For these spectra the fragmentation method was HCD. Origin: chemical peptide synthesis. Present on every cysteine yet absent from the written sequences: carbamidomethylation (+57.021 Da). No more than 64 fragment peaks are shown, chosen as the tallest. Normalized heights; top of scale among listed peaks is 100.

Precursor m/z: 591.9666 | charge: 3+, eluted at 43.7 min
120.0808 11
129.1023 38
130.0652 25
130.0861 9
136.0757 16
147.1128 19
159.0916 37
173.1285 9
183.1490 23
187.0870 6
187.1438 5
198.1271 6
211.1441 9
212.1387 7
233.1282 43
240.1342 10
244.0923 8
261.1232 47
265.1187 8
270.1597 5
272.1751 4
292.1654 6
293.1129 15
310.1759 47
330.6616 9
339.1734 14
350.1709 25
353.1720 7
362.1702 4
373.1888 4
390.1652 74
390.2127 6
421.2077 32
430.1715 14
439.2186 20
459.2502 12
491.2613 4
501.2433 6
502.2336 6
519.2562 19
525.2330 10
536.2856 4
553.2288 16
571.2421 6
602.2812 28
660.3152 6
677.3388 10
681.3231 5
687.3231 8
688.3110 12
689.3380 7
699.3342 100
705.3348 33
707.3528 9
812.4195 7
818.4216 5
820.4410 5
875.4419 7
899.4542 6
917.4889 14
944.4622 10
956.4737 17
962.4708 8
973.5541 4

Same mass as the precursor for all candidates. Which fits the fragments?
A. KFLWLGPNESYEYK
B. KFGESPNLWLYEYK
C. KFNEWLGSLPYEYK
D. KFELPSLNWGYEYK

Option C: KFNEWLGSLPYEYK.

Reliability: near certain, 99%
Peak labels:
120.0808 → immonium F
129.1023 → y1-H2O
130.0861 → y1-NH3
136.0757 → immonium Y
147.1128 → y1
159.0916 → immonium W
183.1490 → internal LP-CO
211.1441 → internal LP
233.1282 → internal PY-CO
244.0923 → internal NE
261.1232 → internal PY
265.1187 → internal YE-CO
292.1654 → y2-H2O
293.1129 → internal YE
310.1759 → y2
350.1709 → y5²⁺
353.1720 → b5²⁺
373.1888 → b3-NH3
390.1652 → internal PYE
390.2127 → b3
421.2077 → y3-H2O
430.1715 → internal NEW
439.2186 → y3
491.2613 → a4
501.2433 → b4-H2O
502.2336 → b4-NH3
519.2562 → b4
553.2288 → internal PYEY
602.2812 → y4
677.3388 → a5
681.3231 → y5-H2O
687.3231 → b5-H2O
688.3110 → b5-NH3
699.3342 → y5
705.3348 → b5
812.4195 → y6
818.4216 → b6
875.4419 → b7
899.4542 → y7
944.4622 → b8-H2O
956.4737 → y8
962.4708 → b8